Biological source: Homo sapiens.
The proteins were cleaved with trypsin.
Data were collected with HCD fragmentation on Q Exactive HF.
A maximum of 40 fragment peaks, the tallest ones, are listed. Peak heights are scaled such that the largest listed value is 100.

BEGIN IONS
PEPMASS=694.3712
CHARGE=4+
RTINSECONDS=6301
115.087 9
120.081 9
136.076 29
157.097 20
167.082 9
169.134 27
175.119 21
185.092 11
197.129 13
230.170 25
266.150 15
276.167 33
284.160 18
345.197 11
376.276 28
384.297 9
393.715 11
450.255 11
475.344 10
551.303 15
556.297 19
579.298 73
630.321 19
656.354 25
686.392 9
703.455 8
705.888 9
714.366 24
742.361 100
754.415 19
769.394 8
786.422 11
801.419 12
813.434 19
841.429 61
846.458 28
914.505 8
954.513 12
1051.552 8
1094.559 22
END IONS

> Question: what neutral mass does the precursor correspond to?
2773.456 Da = 4 × (m/z − 1.00728).

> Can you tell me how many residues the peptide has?
22 amino acid residues.

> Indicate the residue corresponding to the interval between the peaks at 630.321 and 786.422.
The residue mass of arginine (R) is 156.101, which matches the gap of 156.101.

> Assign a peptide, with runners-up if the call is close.
[+229.1629]-GYEYVLEPSPVSLPLDRPQETR - almost certain

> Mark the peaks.
| m/z | ion |
|---|---|
| 136.076 | imm(Y) |
| 157.097 | int. PS-CO |
| 167.082 | int. PS-H2O |
| 169.134 | int. PV-CO |
| 175.119 | y1 |
| 185.092 | int. PS |
| 197.129 | int. PV |
| 230.170 | cleaved tag |
| 266.150 | int. SPV-H2O |
| 276.167 | y2 |
| 284.160 | int. SPV |
| 393.715 | y6(2+) |
| 450.255 | b2 |
| 551.303 | a3 |
| 556.297 | y9(2+) |
| 579.298 | b3 |
| 630.321 | y5 |
| 656.354 | y11(2+) |
| 705.888 | y12(2+) |
| 714.366 | a4 |
| 742.361 | b4 |
| 754.415 | y13(2+) |
| 769.394 | y6-NH3 |
| 786.422 | y6 |
| 813.434 | a5 |
| 841.429 | b5 |
| 846.458 | y15(2+) |
| 954.513 | b6 |
| 1094.559 | y9-NH3 |
Probably mixed in: [+229.1629]-DIIDDLVK[+229.1629]/2 at m/z 694.93, with y1 376.276, y2 475.344, b4 686.392, y4 703.455, b5 801.419, b6 914.505